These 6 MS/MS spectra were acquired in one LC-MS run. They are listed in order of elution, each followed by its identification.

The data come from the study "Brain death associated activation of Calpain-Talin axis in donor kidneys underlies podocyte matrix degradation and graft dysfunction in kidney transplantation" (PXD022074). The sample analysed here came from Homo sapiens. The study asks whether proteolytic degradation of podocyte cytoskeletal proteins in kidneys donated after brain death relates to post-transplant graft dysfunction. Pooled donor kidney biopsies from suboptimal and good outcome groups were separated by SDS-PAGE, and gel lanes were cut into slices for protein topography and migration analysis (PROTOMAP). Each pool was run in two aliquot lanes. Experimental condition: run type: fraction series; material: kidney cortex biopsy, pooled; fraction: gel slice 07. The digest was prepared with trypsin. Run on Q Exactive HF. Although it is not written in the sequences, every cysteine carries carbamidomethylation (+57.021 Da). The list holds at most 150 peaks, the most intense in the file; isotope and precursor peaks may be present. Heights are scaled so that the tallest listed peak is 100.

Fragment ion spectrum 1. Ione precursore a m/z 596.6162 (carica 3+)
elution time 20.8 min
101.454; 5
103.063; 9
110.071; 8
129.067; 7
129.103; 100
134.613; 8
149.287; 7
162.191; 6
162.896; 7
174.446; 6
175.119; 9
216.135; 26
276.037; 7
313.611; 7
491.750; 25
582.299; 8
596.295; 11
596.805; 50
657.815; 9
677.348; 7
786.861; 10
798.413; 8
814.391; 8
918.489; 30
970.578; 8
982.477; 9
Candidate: SKEESSGTPAHQM(+15.99)NLR 90%
Mods: oxidation on M13; Explained intensity: 36%; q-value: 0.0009; Organism: Homo sapiens
Fragment assignments: 175.119 y1 +R, 677.348 y5, 814.391 y6 +H, 982.477 y8 +PA, 491.750 y8(2+), 657.815 y12(2+), 786.861 y14(2+) +EE, 216.135 b2 +SK, 918.489 y8-64, 110.071 Imm-H

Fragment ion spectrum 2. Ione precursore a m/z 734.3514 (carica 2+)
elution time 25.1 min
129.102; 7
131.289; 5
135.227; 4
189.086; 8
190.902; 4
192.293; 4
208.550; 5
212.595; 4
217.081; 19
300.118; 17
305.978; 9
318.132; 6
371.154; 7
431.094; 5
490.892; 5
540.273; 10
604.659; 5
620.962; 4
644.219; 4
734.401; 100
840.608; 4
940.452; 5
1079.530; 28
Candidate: SETAPDSYKVQDK 90%
Mods: none; Explained intensity: 37%; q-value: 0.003; Organism: Homo sapiens
Fragment assignments: 1079.530 y9, 540.273 y9(2+), 217.081 b2 +SE, 318.132 b3 +T, 129.102 y1-18, 300.118 b3-18, 371.154 b4-18, 189.086 a2

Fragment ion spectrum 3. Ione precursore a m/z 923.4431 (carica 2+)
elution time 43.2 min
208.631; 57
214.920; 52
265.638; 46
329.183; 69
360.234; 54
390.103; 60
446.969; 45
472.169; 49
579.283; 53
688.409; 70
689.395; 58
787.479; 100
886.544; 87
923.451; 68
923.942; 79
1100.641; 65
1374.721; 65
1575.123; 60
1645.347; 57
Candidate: (-17.03)-QSSGENCDVVVNTLGKR 90%
Mods: cyclisation to pyroglutamate on the N-terminus; Explained intensity: 47%; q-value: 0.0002; Organism: Homo sapiens
Fragment assignments: 360.234 y3 +GKR, 688.409 y6 +NTL, 787.479 y7 +V, 886.544 y8 +V, 1100.641 y10 +DV, 1374.721 y12 +NC, 472.169 b5, 329.183 NTL internal

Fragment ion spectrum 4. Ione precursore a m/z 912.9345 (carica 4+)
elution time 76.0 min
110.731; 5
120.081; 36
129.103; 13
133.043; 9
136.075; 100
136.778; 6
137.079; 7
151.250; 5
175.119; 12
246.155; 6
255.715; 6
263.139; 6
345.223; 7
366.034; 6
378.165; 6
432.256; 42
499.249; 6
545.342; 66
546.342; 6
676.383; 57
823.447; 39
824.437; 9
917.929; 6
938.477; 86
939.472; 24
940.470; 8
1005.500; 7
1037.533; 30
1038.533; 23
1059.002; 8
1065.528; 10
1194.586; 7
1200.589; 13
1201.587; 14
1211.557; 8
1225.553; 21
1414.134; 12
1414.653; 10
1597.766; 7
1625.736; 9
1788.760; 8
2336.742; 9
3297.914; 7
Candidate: LGLPSRDYYECTGIYKEACTAYVDFMISVAR 90%
Mods: only the fixed ones; Explained intensity: 82%; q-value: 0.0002; Organism: Homo sapiens
Fragment assignments: 175.119 y1 +R, 246.155 y2 +A, 345.223 y3 +V, 432.256 y4 +S, 545.342 y5 +I, 676.383 y6 +M, 823.447 y7 +F, 938.477 y8 +D, 1037.533 y9 +V, 1200.589 y10 +Y, 1065.528 b9, 1194.586 b10 +E, 1625.736 b14, 1059.002 b18(2+), 1597.766 a14, 263.139 YV internal, 378.165 YVD internal, 120.081 Imm-F, 133.043 Imm-C(cam), 136.075 Imm-Y, 137.079 Imm-Y iso1, 546.342 y5 iso1, 939.472 y8 iso1, 940.470 y8 iso2, 1038.533 y9 iso1, 1201.587 y10 iso1

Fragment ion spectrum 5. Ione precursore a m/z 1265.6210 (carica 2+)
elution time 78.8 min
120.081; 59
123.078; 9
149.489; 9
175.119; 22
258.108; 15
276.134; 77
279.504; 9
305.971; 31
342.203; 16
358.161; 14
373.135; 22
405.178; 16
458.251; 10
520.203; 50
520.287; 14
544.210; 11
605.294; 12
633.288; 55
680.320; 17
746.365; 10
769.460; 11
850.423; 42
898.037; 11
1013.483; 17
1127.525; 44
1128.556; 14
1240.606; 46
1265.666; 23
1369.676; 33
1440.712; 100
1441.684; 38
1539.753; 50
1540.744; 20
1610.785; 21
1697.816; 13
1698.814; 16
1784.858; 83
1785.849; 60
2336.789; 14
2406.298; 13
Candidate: FQEDLISSAVAELNYGLCLMTR 99%
Mods: only the fixed ones; Explained intensity: 82%; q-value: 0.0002; Organism: Homo sapiens
Fragment assignments: 175.119 y1 +R, 520.287 y4 +LMT, 680.320 y5 +C, 850.423 y7 +GL, 1013.483 y8 +Y, 1127.525 y9 +N, 1240.606 y10 +L, 1369.676 y11 +E, 1440.712 y12 +A, 1539.753 y13 +V, 1610.785 y14 +A, 1697.816 y15 +S, 1784.858 y16 +S, 276.134 b2 +FQ, 405.178 b3 +E, 520.203 b4 +D, 633.288 b5 +L, 746.365 b6 +I, 605.294 a5, 258.108 QE internal, 342.203 DLI internal, 358.161 EDL internal, 373.135 QED internal, 120.081 Imm-F, 1540.744 y13 iso1, 1698.814 y15 iso1, 1785.849 y16 iso1

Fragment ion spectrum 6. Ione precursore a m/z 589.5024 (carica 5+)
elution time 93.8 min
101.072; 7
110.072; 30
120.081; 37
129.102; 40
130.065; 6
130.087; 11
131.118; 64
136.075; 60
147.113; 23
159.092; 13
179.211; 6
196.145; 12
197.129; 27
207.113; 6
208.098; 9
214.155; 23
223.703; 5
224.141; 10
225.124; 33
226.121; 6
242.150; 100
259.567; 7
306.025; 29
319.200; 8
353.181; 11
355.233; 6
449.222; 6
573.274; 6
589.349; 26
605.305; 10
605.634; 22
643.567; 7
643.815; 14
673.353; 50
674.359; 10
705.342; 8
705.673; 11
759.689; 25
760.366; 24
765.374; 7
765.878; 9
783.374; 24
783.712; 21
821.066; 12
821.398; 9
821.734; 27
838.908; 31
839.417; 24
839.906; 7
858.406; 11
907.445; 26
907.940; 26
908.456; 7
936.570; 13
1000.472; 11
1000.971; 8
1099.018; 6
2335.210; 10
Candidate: LQLQLAYNWHFEVNDRKDPQETAK 99%
Mods: none; Explained intensity: 68%; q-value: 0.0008; Organism: Homo sapiens
Fragment assignments: 147.113 y1 +K, 319.200 y3 +TA, 673.353 y6 +PQE, 765.374 y13(2+), 838.908 y14(2+) +F, 907.445 y15(2+) +H, 605.305 y15(3+), 1000.472 y16(2+) +W, 705.342 y17(3+) +N, 759.689 y18(3+) +Y, 783.374 y19(3+) +A, 821.066 y20(3+) +L, 242.150 b2 +LQ, 355.233 b3 +L, 129.102 y1-18, 130.087 y1-17, 224.141 b2-18, 225.124 b2-17, 214.155 a2, 101.072 Imm-Q, 110.072 Imm-H, 120.081 Imm-F, 136.075 Imm-Y, 159.092 Imm-W, 674.359 y6 iso1, 705.673 y17(3+) iso1, 765.878 y13(2+) iso1, 783.712 y19(3+) iso1, 821.398 y20(3+) iso1, 821.734 y20(3+) iso2, 839.417 y14(2+) iso1, 907.940 y15(2+) iso1, 1000.971 y16(2+) iso1